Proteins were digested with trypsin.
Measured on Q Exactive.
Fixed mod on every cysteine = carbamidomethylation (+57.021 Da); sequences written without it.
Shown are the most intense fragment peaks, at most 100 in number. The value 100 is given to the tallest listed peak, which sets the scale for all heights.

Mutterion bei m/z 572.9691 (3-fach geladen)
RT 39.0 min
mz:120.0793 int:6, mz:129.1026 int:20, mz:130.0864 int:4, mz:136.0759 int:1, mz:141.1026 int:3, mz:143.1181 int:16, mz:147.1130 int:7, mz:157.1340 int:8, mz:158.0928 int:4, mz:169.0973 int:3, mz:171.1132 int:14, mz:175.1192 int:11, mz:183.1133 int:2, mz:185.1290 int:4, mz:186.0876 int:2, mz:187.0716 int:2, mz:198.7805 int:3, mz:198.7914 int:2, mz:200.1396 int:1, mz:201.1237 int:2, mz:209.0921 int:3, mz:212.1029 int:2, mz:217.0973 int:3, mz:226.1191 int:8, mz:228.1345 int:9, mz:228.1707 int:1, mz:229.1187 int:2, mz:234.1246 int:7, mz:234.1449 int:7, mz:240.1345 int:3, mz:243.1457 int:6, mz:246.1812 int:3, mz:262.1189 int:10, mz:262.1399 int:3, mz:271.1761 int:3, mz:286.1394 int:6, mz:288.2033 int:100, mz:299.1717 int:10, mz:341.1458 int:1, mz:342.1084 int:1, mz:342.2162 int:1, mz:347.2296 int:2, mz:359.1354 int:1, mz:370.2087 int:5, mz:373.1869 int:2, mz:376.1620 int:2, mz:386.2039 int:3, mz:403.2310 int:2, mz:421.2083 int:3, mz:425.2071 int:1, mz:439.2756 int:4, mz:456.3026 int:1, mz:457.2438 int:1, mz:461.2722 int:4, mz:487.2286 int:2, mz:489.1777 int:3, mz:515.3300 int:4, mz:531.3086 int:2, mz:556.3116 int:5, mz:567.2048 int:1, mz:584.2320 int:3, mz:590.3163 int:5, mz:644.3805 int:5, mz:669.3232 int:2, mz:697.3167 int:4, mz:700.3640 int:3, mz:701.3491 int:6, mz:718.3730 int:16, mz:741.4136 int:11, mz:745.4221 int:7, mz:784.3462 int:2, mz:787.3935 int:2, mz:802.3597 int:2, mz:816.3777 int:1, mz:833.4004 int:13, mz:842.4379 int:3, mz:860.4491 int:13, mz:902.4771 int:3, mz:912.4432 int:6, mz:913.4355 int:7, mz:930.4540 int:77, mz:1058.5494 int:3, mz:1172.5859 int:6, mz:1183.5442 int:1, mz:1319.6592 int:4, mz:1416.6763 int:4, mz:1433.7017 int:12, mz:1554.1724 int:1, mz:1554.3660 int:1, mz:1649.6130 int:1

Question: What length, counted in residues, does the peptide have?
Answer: It contains 15 residues.

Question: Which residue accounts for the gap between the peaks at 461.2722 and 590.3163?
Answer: Gap of 129.0441 observed, consistent with residue mass 129.0426 for glutamate (E).

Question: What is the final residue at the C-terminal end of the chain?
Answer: Lysine (K)

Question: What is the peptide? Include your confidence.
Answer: VAINFNKPN(deam)QENLSK [very strong, 99%]

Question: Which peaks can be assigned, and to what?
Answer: 120.0793 is imm(F); 129.1026 is y_1-H2O+; 130.0864 is y_1-NH3+; 143.1181 is a_2+; 147.1130 is y_1+; 171.1132 is b_2+; 234.1449 is y_2+; 299.1717 is int AIN; 341.1458 is int PN(deam)Q; 347.2296 is y_3+; 376.1620 is int NFN; 461.2722 is y_4+; 584.2320 is int PN(deam)QEN; 590.3163 is y_5+; 697.3167 is int PN(deam)QENL; 700.3640 is y_6-H2O+; 701.3491 is y_6-NH3+; 718.3730 is y_6+; 816.3777 is y_7-NH3+; 833.4004 is y_7+; 912.4432 is y_8-H2O+; 913.4355 is y_8-NH3+; 930.4540 is y_8+; 1058.5494 is y_9+; 1172.5859 is y_10+; 1319.6592 is y_11+; 1416.6763 is y_12-NH3+; 1433.7017 is y_12+

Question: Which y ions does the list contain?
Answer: y1, y2, y3, y4, y5, y6, y7, y8, y9, y10, y11 and y12.

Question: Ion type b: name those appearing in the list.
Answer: b2.

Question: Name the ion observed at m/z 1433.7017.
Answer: m/z: 1433.7017 | Ion: y_12+ | Description: the last 12 residues (NFNKPNQENLSK), charge 1+

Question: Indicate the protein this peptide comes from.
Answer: Carbamate kinase (yqeA, A0A0B7GV03, Treponema phagedenis), residues 236 to 250.